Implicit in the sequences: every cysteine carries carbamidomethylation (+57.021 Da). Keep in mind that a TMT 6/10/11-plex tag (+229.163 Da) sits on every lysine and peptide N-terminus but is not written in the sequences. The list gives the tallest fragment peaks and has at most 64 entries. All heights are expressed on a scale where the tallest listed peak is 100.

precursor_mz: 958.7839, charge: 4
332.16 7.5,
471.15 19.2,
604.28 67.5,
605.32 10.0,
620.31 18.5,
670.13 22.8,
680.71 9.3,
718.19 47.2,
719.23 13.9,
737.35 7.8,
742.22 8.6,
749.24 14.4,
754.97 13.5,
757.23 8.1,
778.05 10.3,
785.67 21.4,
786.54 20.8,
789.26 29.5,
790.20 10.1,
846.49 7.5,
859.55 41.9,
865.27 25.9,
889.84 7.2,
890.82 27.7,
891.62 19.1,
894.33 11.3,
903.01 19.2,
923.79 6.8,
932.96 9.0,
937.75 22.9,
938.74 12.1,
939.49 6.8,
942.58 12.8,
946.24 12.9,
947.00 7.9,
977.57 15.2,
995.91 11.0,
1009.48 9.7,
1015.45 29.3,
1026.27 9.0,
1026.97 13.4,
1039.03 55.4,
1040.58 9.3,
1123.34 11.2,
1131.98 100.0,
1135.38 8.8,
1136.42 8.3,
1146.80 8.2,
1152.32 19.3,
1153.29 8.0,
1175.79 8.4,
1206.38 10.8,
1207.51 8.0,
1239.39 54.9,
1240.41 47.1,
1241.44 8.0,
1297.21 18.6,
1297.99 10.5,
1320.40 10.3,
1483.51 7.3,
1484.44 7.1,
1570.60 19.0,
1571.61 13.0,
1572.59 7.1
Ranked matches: {"LQPPSGTELSPFSPIQPPAAITQVMLLANPMK": "90%"}
PTMs: only the fixed ones
Monoisotopic mass: 3831.1084 Da
Backbone bonds with an ion: 10 of 31
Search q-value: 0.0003
Protein's organism: Mus musculus
Precursor neutral mass: 3831.106 Da
Order not shown by the fragments: L1-Q2, P3-L9, P11-F12, P14-I15, Q16-M25, P30-K32
Peak annotations: 471.15 [b2+]; 604.28 [y3+]; 605.32 [y3+ 13C]; 718.19 [y4+]; 719.23 [y4+ 13C]; 789.26 [y5+]; 790.20 [y5+ 13C]; 1015.45 [y7+]; 1026.97 [y17++]; 1131.98 [y19++]; 1135.38 [b9-NH3+]; 1152.32 [b9+]; 1153.29 [b9+ 13C]; 1239.39 [b10+]; 1240.41 [b10+ 13C]; 1297.21 [y22++]; 1483.51 [b12+]; 1484.44 [b12+ 13C]; 1570.60 [b13+]; 1571.61 [b13+ 13C]

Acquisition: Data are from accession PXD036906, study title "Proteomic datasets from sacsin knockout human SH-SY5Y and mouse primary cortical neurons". Species: Mus musculus. The protein sample was treated with trypsin for digestion. MS2 fragmentation method: CID. Fragment tolerance: 0.5 m/z.